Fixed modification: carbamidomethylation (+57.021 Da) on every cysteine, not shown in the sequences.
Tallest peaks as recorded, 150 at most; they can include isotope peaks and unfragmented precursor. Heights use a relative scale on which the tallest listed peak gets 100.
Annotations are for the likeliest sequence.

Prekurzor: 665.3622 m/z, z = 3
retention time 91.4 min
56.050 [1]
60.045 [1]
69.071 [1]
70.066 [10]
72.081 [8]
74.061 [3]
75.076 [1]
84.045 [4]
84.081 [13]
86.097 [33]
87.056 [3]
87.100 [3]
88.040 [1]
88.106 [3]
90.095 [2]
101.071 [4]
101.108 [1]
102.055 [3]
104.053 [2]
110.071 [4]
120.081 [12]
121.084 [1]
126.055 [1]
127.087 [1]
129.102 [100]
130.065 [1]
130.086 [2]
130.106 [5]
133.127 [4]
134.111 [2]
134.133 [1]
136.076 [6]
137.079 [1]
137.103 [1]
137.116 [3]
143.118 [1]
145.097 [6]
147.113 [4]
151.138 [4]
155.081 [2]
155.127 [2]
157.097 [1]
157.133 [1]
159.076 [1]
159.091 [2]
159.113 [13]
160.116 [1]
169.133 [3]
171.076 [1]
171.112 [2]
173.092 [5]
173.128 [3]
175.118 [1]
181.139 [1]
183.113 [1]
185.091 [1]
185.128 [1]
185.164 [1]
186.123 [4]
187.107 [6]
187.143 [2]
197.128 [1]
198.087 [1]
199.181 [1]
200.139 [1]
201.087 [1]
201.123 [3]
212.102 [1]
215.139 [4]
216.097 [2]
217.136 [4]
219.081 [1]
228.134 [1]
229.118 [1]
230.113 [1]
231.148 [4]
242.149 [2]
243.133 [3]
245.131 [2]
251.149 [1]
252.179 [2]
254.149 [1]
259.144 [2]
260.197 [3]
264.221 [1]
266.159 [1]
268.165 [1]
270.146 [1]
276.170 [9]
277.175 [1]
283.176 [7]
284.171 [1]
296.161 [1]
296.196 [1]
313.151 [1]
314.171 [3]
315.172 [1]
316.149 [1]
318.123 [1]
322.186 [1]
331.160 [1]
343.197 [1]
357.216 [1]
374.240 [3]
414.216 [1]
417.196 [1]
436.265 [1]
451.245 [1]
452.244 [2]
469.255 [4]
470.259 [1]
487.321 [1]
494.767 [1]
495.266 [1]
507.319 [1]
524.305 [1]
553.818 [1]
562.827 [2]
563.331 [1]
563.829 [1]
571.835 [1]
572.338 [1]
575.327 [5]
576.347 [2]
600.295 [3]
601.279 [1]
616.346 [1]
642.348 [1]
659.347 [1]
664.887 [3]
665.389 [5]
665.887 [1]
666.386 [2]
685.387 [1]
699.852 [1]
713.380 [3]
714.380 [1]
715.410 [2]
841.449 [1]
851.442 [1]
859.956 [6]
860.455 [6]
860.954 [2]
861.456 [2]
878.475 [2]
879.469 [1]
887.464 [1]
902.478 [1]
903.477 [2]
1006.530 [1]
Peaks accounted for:
70.066 immonium P
74.061 y1++
84.045 immonium Q-NH3
84.081 immonium K-NH3
86.097 immonium L/I
87.056 immonium N
87.100 immonium L/I 13C
101.071 immonium Q
101.108 immonium K
104.053 immonium M
120.081 immonium F
121.084 immonium F 13C
129.102 y1-H2O+
130.086 y1-NH3+
130.106 y1-H2O+ 13C
136.076 immonium Y
137.079 immonium Y 13C
147.113 y1+
159.091 immonium W
259.144 b2-NH3+
260.197 y2+
276.170 b2+
277.175 b2+ 13C
283.176 KPG internal
357.216 y3-NH3+
374.240 y3+
469.255 PGKW internal
470.259 PGKW internal 13C
487.321 y4+
600.295 PGKWM internal
713.380 PGKWMI internal
714.380 PGKWMI internal 13C
715.410 y6+
851.442 y14-NH3++
859.956 y14++
860.455 y14++ 13C
860.954 y14++ 13C2
861.456 y14++ 13C3
878.475 y7+
1006.530 y8+
Best candidate: FKPGKWMIQYNNLNLK
Certainty: 0.90
Modifications: none; Molecular formula: C94H144N24O22S; Calculated mass: 1993.0608 Da; Bond coverage: 8 of 15; Order not fixed by the main ion series: F1-K2, P3-I8

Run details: The sample was prepared from Homo sapiens. Recorded for this sample: strain: U2OS; material: cells; extract: cytosolic fraction; method: SILAC labelling, Q Exactive. Peptides were generated by digestion with trypsin. Dissociation method: HCD.